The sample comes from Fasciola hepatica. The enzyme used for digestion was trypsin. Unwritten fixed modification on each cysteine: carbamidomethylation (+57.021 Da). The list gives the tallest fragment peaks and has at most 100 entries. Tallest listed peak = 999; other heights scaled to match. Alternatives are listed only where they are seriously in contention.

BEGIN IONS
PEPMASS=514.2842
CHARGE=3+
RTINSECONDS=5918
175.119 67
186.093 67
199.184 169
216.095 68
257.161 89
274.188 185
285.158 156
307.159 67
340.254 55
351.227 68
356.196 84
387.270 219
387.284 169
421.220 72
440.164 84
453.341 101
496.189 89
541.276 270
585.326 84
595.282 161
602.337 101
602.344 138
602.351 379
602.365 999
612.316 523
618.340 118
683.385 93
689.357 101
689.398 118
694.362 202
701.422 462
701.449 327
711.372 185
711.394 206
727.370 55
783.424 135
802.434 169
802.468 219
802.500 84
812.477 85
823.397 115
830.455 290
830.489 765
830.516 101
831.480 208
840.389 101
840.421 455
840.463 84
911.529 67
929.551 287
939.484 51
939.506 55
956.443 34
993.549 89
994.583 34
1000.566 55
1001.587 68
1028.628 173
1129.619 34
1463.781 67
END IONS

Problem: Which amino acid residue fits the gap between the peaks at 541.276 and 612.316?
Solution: Between the peaks lies a gap of 71.040, matching alanine (A), for which the residue mass is 71.037.

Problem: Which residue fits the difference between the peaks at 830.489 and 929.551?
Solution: Between the peaks lies a gap of 99.062, matching valine (V), for which the residue mass is 99.068.

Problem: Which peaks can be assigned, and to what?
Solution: y1 +R at 175.119, y2 +V at 274.188, y3 +L at 387.270, y5 +SQ at 602.365, y6 +V at 701.422, y7 +E at 830.489, y8 +V at 929.551, y9 +A at 1000.566, b3 +NAV at 285.158, b5 +QQ at 541.276, b6 +A at 612.316, b7 +V at 711.372, b8 +E at 840.421, b9 +V at 939.484, y5-NH3 at 585.326, y7-H2O at 812.477, y8-H2O at 911.529, b6-NH3 at 595.282, b7-NH3 at 694.362, b8-NH3 at 823.397, a3 at 257.161, a7 at 683.385, internal VQQ at 356.196

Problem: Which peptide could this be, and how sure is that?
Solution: NAVQQAVEVSQLVR (almost certain, 99%)